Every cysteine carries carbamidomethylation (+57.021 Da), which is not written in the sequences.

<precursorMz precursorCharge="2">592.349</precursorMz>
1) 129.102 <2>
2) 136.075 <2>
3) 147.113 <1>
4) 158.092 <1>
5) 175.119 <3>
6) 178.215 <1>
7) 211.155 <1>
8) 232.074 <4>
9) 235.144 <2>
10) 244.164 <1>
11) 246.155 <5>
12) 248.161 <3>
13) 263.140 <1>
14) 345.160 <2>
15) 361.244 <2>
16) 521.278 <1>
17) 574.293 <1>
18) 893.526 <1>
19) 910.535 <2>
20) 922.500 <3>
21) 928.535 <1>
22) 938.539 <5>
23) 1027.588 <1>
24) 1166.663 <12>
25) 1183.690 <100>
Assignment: RVLLAQQEAR
Conf.: 90%
Calculated mass: 1182.6833 Da | Cleavages seen: 3 of 9 | Neutral mass: 1182.683 Da | Order not shown by the fragments: V2-E8
Peak assignments:
  158.092 y(1)-NH3+
  175.119 y(1)+
  246.155 y(2)+
  938.539 b(8)+
  1027.588 y(9)+
  1183.690 parent+

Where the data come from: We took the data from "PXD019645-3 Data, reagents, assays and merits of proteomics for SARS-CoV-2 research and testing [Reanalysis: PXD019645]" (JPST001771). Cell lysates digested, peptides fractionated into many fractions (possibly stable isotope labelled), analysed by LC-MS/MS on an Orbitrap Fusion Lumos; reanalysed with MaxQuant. Experimental condition: material: cells. Digest: trypsin. MS/MS acquired on Orbitrap Fusion Lumos.